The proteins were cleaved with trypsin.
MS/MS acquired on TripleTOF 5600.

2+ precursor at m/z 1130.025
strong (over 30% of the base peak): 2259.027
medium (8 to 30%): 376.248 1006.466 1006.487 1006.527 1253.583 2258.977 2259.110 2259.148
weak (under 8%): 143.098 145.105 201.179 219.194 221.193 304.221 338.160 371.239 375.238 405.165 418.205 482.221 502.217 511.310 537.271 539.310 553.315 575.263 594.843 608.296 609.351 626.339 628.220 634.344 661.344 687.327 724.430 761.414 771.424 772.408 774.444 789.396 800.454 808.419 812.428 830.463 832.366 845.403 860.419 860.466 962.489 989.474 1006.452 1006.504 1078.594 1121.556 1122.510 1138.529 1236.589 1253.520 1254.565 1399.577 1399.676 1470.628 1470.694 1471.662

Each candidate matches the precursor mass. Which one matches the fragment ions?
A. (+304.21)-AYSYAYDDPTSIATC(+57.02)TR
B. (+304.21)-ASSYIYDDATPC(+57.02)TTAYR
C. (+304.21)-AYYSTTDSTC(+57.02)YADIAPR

Choice A, (+304.21)-AYSYAYDDPTSIATC(+57.02)TR.

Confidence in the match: very high
Matched peaks: 608.296 y_5, 808.419 y_7, 1006.504 y_9, 1121.556 y_10, 1236.589 y_11, 1399.577 y_12, 1470.628 y_13, 376.248 b_1, 539.310 b_2, 626.339 b_3, 789.396 b_4, 860.466 b_5, 1138.529 b_7, 1253.583 b_8, 989.474 y_9-NH3, 771.424 b_4-H2O, 511.310 a_2, 761.414 a_4, 2259.027 prec